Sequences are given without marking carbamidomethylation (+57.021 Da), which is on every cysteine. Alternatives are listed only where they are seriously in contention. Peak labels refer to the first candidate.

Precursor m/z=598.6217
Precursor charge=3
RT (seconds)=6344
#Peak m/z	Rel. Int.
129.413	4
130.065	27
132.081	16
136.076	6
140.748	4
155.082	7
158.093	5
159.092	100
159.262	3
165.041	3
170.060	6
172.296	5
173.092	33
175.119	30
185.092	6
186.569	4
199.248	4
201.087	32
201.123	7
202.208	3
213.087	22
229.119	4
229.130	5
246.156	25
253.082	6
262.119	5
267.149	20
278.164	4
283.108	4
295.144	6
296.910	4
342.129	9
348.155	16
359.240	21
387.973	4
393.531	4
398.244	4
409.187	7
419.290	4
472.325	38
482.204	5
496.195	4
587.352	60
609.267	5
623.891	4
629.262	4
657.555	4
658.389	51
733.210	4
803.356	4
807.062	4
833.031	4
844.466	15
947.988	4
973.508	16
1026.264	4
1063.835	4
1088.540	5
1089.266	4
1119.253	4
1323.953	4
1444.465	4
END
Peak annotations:
ion	m/z
y1-NH3+	158.09
Imm-W	159.09
a2+	173.09
y1+	175.12
int. PD-CO	185.09
b2+	201.09
int. DL-CO	201.12
int. PD	213.09
int. DL	229.12
y2-NH3+	229.13
y2+	246.16
int. FN	262.12
int. FF-CO	267.15
int. FF	295.14
int. PDE	342.13
b3+	348.16
y3+	359.24
int. FFN	409.19
y4+	472.33
y5+	587.35
b5+	609.27
y6+	658.39
y7+	844.47
y8+	973.51
y9+	1088.54
Peptide call: AEFFNPDEWADLIAR
Estimated probability: 0.99
Mods: none
Theoretical neutral mass: 1792.8420 Da
Mass error: +0.7 ppm
Backbone bonds with an ion: 12 of 14
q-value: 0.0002
Order taken from the database: A1-E2, F4-N5

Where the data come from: Proteolysis: trypsin. Data were collected on Q Exactive.